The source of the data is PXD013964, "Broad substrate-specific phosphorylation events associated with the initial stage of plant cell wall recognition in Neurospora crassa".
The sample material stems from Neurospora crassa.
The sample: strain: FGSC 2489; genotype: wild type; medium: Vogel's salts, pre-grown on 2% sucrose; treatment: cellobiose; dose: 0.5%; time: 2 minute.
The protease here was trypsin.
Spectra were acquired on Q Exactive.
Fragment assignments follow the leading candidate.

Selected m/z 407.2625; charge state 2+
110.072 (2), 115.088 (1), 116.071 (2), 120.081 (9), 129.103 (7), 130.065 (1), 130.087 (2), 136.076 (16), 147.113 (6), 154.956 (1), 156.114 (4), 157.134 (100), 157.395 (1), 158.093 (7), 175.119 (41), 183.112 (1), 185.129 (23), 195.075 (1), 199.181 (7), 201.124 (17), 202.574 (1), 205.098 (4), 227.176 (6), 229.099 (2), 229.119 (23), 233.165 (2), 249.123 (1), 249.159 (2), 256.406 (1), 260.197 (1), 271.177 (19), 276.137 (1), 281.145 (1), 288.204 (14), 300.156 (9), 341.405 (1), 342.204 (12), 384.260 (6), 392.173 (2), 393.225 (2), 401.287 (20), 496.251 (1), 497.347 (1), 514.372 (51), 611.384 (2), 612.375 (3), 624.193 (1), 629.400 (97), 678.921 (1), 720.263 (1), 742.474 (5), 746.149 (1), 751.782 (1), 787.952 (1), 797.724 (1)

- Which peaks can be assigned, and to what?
  y1 175.119; y2 288.204; y3 401.287; y4 514.372; y5 629.400; b2 185.129; b3 300.156; y1-NH3 158.093; y2-NH3 271.177; y3-NH3 384.260; y4-NH3 497.347; y5-H2O 611.384; y5-NH3 612.375; a2 157.134; internal-LL-CO 199.181; internal-LD-CO 201.124; internal-LL 227.176; internal-LD 229.119; internal-LDL 342.204

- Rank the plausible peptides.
  ALDLLLR
Estimated confidence: probable

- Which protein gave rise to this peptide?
  E3 ubiquitin-protein ligase listerin (rkr-1, Q7S834), residues 697 to 703 (other genes whose proteins hold it: 1).

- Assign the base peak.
  Assignment for m/z 157.134: a2, i.e. the first 2 residues (AL), charge 1+, minus CO.